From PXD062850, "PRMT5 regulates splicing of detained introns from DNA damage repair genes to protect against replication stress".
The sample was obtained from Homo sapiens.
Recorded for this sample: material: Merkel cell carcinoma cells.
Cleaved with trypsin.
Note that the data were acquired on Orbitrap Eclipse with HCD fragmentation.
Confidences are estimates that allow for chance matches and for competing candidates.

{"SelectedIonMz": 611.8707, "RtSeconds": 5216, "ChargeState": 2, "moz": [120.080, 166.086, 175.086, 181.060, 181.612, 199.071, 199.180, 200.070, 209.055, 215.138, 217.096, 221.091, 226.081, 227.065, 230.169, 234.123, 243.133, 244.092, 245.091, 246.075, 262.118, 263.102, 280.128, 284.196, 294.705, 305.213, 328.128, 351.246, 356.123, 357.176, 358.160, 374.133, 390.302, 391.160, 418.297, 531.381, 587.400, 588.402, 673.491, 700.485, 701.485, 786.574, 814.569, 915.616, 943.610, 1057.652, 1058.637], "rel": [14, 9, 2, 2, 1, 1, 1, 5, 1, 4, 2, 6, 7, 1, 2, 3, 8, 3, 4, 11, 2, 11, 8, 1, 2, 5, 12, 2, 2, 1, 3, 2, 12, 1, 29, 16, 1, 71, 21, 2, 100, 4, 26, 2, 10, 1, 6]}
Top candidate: [TMTpro]-ILGLLENF [0.99]
Mods: a TMTpro tag on the N-terminus
Monoisotopic mass: 1221.7294 Da
Explained intensity: 83%
Bonds covered: 7 of 7
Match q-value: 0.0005
Source protein: Beta-catenin-like protein 1 (CTNNBL1, Q8WYA6)
Taxon: Homo sapiens
Neutral mass: 1221.727 Da
Order not shown by the fragments: none
Labelled peaks: 120.080 = immonium F, 166.086 = y1, 215.138 = internal LE-CO, 226.081 = internal EN-H2O, 243.133 = internal LE, 244.092 = internal EN, 262.118 = y2-H2O, 263.102 = y2-NH3, 280.128 = y2, 284.196 = internal LGL, 305.213 = whole tag, 357.176 = internal LEN, 390.302 = a1, 391.160 = y3-H2O, 418.297 = b1, 531.381 = b2, 588.402 = b3, 673.491 = a4, 701.485 = b4, 786.574 = a5, 814.569 = b5, 915.616 = a6, 943.610 = b6, 1057.652 = b7